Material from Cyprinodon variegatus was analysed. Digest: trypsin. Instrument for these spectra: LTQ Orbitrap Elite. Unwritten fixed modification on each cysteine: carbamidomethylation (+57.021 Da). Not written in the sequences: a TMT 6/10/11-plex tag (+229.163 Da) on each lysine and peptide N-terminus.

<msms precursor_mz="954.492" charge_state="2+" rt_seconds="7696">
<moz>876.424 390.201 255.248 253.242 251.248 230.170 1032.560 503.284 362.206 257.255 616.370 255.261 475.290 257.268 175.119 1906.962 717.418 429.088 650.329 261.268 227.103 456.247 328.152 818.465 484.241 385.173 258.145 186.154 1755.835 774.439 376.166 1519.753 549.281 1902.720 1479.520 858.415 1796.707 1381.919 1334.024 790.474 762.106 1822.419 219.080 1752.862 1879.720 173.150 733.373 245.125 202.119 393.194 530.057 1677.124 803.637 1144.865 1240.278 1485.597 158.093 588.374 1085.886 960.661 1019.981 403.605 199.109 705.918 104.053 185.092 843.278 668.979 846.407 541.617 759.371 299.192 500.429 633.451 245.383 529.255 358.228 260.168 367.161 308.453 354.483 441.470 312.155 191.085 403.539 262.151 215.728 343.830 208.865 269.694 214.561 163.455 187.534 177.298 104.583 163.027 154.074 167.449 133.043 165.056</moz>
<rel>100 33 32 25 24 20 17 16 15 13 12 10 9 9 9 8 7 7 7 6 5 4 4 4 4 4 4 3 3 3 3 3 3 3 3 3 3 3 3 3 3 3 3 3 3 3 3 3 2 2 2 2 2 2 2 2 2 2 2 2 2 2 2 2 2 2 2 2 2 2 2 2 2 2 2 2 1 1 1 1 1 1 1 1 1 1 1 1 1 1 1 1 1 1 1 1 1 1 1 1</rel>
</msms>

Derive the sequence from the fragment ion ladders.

The neutral mass of the precursor (m/z 954.492, 2+) is 1906.969 Da.

Starting from water plus a proton (19.018), the y series reads from the C-terminus:
y1 175.119: +156.101 = R
y2 262.151: +87.032 = S
y3 393.194: +131.043 = M
y? 549.281: +156.087 = a mass that would fit R, or G + V
y? 650.329: +101.048 = T
y? 876.424: +226.095 = a mass that would fit E + P
From the last y ion to the intact peptide (MH+): 1031.55 = a stretch that the mass alone does not identify

Starting from a proton (1.007), the b series reads from the N-terminus:
b1 390.201: +389.194 = C(+57.02) with the terminal +229.16
b2 503.284: +113.083 = L/I
b3 616.370: +113.086 = L/I
b4 717.418: +101.048 = T
b5 818.465: +101.047 = T
b7 1032.560: +214.095 = a mass that would fit D + V

Result: CLLTT[214.095 Da][226.095 Da]T[156.087 Da]MSR, incomplete where a mass is shown. L = Leu or Ile.

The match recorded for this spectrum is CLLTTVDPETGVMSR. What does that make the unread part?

Gap 214.095 -> VD (214.095)
Gap 226.095 -> PE (226.095)
Gap 156.087 -> GV (156.090)
The whole peptide comes to 1906.970 Da, against 1906.969 measured.

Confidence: 0.99
Fragment ions: immonium M at 104.053, immonium C(cam) at 133.043, y1-NH3 at 158.093, y1 at 175.119, internal MS-CO at 191.085, internal PE-CO at 199.109, internal MS at 219.080, internal PE at 227.103, cleaved tag at 230.170, y2-NH3 at 245.125, internal TGV at 258.145, y2 at 262.151, internal VDP at 312.155, internal PET at 328.152, a1 at 362.206, y3-NH3 at 376.166, internal PETG at 385.173, b1 at 390.201, y3 at 393.194, a2 at 475.290, internal PETGV at 484.241, b2 at 503.284, y5 at 549.281, a3 at 588.374, b3 at 616.370, y6 at 650.329, b4 at 717.418, a5 at 790.474, b5 at 818.465, y8-H2O at 858.415, y8 at 876.424, b7 at 1032.560